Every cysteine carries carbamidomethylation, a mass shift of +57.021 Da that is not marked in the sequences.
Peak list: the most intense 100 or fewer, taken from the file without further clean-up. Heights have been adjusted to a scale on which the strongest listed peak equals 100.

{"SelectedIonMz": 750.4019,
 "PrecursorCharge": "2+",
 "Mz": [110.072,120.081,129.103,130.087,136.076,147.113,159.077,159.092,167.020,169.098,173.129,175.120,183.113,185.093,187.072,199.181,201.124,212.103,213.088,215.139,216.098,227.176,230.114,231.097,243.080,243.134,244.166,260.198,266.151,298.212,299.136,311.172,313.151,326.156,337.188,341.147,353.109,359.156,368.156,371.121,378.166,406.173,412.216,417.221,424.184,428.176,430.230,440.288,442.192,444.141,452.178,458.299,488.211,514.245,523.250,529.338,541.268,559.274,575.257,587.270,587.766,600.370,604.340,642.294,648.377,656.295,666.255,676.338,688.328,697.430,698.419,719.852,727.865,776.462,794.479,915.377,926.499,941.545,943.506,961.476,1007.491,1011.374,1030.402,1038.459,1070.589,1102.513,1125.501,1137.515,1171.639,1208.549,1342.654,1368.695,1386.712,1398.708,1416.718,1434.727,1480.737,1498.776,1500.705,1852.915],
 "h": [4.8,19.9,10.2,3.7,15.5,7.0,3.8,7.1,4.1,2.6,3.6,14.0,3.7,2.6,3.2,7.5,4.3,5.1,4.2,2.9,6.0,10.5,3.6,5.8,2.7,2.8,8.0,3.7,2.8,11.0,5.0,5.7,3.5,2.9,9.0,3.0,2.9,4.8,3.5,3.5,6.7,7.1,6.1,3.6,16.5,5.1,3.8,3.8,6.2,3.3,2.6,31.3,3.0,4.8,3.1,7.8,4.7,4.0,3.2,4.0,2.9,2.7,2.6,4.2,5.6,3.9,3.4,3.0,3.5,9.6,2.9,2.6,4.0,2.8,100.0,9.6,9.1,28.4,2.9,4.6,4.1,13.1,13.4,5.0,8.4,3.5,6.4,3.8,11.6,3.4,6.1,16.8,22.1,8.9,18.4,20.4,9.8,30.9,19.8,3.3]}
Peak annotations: y1 +K at 147.113 | y2 +I at 260.198 | y4 +PT at 458.299 | y5 +A at 529.338 | y6 +A at 600.370 | y7 +P at 697.430 | y8 +P at 794.479 | y9 +F at 941.545 | y10 +E at 1070.589 | y11 +T at 1171.639 | b2 +LS at 201.124 | b4 +QT at 430.230 | b5 +E at 559.274 | y1-H2O at 129.103 | y1-NH3 at 130.087 | y4-H2O at 440.288 | y8-H2O at 776.462 | b2-H2O at 183.113 | b3-H2O at 311.172 | b4-H2O at 412.216 | b5-H2O at 541.268 | b6-H2O at 688.328 | a2 at 173.129 | internal PPA at 266.151 | internal PPAA at 337.188 | internal QTE-H2O at 341.147 | internal QTE at 359.156 | internal TEF at 378.166 | imm(F) at 120.081
Assignment: LSQTEFPPAAPTIK (highly likely, 90%)
Matched intensity: 40%; Cleavages seen: 11 of 13; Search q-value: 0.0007; Organism: Sordaria macrospora

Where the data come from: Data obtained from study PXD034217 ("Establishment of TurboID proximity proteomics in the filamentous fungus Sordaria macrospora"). Sample organism: Sordaria macrospora. Proteolysis was carried out with trypsin. The experiment used Q Exactive HF as its mass spectrometer. Processing: isotope clusters collapsed and converted to charge 1; other peaks left as measured.